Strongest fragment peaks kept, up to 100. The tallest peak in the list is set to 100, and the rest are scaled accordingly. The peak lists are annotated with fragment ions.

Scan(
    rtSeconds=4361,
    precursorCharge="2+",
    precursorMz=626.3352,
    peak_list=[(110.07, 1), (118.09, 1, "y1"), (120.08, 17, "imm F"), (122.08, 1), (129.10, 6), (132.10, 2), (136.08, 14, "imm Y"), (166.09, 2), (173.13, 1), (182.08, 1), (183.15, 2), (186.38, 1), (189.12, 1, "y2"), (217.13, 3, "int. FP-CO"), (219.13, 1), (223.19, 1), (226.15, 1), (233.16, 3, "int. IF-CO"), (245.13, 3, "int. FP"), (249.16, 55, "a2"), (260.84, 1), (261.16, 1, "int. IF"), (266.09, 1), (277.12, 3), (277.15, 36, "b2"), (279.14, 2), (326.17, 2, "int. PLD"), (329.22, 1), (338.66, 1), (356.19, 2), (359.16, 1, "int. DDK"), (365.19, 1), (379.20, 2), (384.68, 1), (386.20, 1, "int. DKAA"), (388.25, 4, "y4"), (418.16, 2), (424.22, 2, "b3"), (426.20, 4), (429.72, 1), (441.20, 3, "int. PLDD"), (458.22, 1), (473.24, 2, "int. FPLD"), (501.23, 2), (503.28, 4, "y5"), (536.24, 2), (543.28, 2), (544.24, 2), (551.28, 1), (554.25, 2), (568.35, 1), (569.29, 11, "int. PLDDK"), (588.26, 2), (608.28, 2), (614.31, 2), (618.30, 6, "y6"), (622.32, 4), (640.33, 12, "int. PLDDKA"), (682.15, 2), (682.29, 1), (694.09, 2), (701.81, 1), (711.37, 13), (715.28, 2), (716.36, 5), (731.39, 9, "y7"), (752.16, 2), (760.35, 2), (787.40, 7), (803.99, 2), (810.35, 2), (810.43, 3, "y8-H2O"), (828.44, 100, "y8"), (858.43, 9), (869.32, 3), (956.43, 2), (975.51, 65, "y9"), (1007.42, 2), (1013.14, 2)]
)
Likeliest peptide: YIFPLDDKAAV, very strong
Chemical formula: C60H90N12O17 | Calculated mass: 1250.6547 Da | Matched intensity: 74% | Backbone bonds with an ion: 8 of 10 | Neutral mass: 1250.656 Da | Order taken from the database: Y1-I2, K8-A9

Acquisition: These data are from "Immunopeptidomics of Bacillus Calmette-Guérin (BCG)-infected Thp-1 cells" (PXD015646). The peptides were measured without protease digestion. Instrument = Orbitrap Fusion Lumos.